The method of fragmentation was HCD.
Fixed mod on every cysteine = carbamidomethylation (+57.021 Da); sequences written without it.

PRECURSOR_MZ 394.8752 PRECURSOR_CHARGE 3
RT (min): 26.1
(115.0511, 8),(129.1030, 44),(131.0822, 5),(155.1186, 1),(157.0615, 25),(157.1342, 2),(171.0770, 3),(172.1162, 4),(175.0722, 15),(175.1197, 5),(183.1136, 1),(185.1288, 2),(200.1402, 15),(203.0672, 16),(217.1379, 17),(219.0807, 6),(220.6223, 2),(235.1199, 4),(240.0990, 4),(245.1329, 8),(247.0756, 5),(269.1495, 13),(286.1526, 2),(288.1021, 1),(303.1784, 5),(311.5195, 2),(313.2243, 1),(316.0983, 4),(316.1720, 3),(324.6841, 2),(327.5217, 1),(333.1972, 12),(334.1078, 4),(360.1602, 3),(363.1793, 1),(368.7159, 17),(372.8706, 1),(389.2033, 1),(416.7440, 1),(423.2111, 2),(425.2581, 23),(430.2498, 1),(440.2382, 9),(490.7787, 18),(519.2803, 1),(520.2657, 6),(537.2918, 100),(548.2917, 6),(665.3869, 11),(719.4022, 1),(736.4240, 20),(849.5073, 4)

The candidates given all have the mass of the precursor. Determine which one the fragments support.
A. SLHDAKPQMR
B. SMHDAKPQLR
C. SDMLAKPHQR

Answer: C
Matches (b and y ions) = 3 for A, 3 for B and 16 for C.

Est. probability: 0.99
Annotation: 175.1197 y1, 303.1784 y2, 440.2382 y3, 220.6223 y3++, 537.2918 y4, 269.1495 y4++, 665.3869 y5, 333.1972 y5++, 736.4240 y6, 368.7159 y6++, 849.5073 y7, 425.2581 y7++, 490.7787 y8++, 327.5217 y8+++, 548.2917 y9++, 203.0672 b2, 334.1078 b3, 286.1526 y2-NH3, 423.2111 y3-NH3, 519.2803 y4-H2O, 520.2657 y4-NH3, 324.6841 y5-NH3++, 719.4022 y6-NH3, 416.7440 y7-NH3++, 316.0983 b3-H2O, 175.0722 a2, 389.2033 precursor-NH3+++, 157.1342 internal LA-CO, 185.1288 internal LA, 200.1402 internal AK, 217.1379 internal ML-CO, 219.0807 internal DM-CO, 235.1199 internal PH, 245.1329 internal ML, 247.0756 internal DM, 313.2243 internal LAK, 316.1720 internal MLA, 360.1602 internal DML, 363.1793 internal PHQ